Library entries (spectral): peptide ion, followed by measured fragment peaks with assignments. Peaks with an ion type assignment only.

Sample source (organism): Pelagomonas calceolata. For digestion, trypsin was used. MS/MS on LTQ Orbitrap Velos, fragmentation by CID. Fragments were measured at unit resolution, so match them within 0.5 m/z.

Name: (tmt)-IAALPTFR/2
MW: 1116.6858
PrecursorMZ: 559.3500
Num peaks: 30
175.09 19 y1
305.16 6 y2-17
315.27 33 a1
322.37 5 y2
343.28 32 b1
386.41 6 a2
414.34 40 b2
415.35 7 b2 M+1
457.34 6 a3
485.38 86 b3
486.35 18 b3 M+1
502.24 7 y4-18
503.31 27 y4-17
504.22 12 y4-17 M+1
520.34 31 y4
570.44 10 a4
598.46 100 b4
599.44 29 b4 M+1
633.41 13 y5
704.50 26 y6
705.68 12 y6 M+1
758.53 6 y7-17
775.56 79 y7
776.49 32 y7 M+1
778.59 12 b6-18
779.67 6 b6-18 M+1
796.55 20 b6
797.57 9 b6 M+1
925.67 7 b7-18
943.62 12 b7
Reliability: secure, 99%

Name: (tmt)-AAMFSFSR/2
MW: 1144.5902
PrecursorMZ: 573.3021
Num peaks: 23
175.09 26 y1
245.18 21 y2-17
273.24 24 a1
301.21 35 b1
372.41 57 b2
496.46 15 y4
503.45 65 b3
504.34 16 b3 M+1
643.43 33 y5
650.39 71 b4
651.43 35 b4 M+1
719.41 46 b5-18
720.46 18 b5-18 M+1
737.45 100 b5
738.59 38 b5 M+1
774.44 40 y6
845.62 56 y7
846.47 32 y7 M+1
856.55 17 a6
884.52 43 b6
885.48 25 b6 M+1
971.58 52 b7
972.68 25 b7 M+1
Reliability: secure, 99%

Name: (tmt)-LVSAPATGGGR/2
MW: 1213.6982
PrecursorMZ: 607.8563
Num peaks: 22
315.24 37 a1
343.22 94 b1
414.37 14 a2
442.35 58 b2
443.26 15 b2 M+1
447.38 14 y5
511.31 21 b3-18
529.38 66 b3
530.52 23 b3 M+1
582.47 38 b4-18
615.36 44 y7
616.37 18 y7 M+1
686.37 22 y8
755.43 11 y9-18
768.58 20 b6
773.40 87 y9
774.56 34 y9 M+1
869.54 16 b7
872.46 100 y10
873.47 35 y10 M+1
1040.60 14 b10
1041.77 12 b10 M+1
Reliability: secure, 99%